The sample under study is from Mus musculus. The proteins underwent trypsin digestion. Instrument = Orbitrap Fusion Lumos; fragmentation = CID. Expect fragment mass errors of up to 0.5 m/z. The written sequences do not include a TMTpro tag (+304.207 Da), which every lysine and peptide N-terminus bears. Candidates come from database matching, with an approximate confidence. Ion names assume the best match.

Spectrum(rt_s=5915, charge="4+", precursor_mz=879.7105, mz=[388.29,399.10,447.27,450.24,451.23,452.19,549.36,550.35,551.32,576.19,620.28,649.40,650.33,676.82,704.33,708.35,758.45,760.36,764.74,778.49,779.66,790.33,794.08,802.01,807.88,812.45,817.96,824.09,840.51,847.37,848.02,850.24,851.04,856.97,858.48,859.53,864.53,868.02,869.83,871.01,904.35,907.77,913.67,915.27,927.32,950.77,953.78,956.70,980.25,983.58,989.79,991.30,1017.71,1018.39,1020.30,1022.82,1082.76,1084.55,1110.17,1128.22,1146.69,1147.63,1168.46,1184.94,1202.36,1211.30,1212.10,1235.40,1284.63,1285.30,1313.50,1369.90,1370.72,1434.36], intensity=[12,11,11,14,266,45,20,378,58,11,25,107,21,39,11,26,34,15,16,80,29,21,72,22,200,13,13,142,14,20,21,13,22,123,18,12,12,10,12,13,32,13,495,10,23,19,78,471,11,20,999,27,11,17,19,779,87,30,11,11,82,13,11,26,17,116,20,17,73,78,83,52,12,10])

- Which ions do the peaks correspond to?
  451.23	y1+ +K
550.35	y2+ +V
649.40	y3+ +V
778.49	y4+ +E
794.08	b12++
953.78	b14++ +YR
1146.69	b17++ +EEQ
1211.30	b18++ +E
1284.63	b19++ +F
1313.50	b20++ +G
1369.90	b21++ +I
1082.76	y15++ or b16++
452.19	y1+ 13C
551.32	y2+ 13C
650.33	y3+ 13C
779.66	y4+ 13C

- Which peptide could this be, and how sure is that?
  EAQFGTTAEIYAYREEQEFGIEVVK
Conf.: very strong